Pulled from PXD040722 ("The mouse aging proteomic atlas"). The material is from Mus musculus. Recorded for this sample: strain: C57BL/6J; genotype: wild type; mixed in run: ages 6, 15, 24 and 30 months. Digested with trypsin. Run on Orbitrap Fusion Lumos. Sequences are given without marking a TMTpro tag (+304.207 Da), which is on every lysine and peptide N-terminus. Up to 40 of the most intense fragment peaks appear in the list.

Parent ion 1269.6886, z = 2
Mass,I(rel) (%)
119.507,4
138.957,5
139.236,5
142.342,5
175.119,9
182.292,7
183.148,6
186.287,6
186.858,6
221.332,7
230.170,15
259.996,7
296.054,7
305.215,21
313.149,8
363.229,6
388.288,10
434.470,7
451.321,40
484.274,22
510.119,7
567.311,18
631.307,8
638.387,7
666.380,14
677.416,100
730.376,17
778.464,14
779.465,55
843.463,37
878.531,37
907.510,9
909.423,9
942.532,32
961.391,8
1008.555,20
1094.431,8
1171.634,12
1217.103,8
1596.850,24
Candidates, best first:
- YM[Dioxidation]VLVPSQLYTETPEK, fairly high
Modifications: dioxidation on M2
Chemical formula: C103[13C]14H186N20[15N]4O35S
Error: +1.7 ppm
Bonds covered: 9 of 15
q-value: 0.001
Residues whose order the peaks leave open: Y1-M2, P6-Y10, P14-E15
Peak labels: y1 = 451.321, y3 = 677.416, y4 = 778.464, y5 = 907.510, y6 = 1008.555, y11 = 1596.850, b2 = 631.307, b3 = 730.376, b4 = 843.463, b5 = 942.532, int PSQ = 313.149, cleaved tag = 305.215